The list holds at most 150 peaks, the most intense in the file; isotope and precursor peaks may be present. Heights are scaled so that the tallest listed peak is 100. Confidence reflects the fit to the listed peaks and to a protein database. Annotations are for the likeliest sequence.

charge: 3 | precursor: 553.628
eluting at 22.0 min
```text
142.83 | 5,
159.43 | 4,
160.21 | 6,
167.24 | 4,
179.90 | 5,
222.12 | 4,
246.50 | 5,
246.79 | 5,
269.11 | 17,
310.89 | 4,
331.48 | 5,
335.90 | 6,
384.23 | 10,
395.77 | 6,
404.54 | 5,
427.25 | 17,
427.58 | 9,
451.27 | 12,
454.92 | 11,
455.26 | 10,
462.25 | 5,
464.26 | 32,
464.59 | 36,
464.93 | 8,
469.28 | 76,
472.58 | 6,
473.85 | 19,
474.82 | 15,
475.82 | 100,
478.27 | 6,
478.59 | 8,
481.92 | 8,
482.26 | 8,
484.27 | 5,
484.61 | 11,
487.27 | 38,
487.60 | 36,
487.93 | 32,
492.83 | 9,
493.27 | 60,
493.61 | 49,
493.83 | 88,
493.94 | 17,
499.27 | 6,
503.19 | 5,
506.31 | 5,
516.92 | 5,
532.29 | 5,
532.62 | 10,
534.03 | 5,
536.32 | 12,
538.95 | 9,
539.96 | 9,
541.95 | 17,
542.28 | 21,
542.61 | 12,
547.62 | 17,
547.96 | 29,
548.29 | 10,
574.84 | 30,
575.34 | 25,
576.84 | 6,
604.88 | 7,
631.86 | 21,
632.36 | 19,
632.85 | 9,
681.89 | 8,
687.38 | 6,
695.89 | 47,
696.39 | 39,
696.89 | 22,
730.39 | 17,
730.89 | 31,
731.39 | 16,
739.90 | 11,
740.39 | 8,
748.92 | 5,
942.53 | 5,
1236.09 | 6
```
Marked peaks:
| m/z | ion |
|---|---|
| 269.11 | y_2 |
| 506.31 | b_8++ |
| 574.84 | b_9++ |
| 631.86 | b_10++ |
| 695.89 | b_11++ |
| 687.38 | b_11-NH3++ |
| 730.39 | b_12-H2O++ |
| 730.89 | b_12-NH3++ |
| 547.62 | p-H2O+++ |
| 547.96 | p-NH3+++ |
| 575.34 | b_9++ isotope |
| 632.36 | b_10++ isotope |
| 632.85 | b_10++ 2nd isotope |
| 696.39 | b_11++ isotope |
| 696.89 | b_11++ 2nd isotope |
| 731.39 | b_12-NH3++ isotope |
Call: TLKQRRVEHNQSY, 0.90
Calculated mass: 1657.8649 Da | Intensity explained: 26% | Protein: Lamina-associated polypeptide 2, isoforms beta/gamma (TMPO, P42167)

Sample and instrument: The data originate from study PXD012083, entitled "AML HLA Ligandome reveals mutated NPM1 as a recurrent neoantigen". Species: Homo sapiens. The sample: material: peripheral blood mononuclear cells; clinical group: acute myeloid leukemia; extract: HLA-bound peptides (immunoprecipitation). The experiment did not involve protease digestion of the sample. Peptides were fragmented with CID.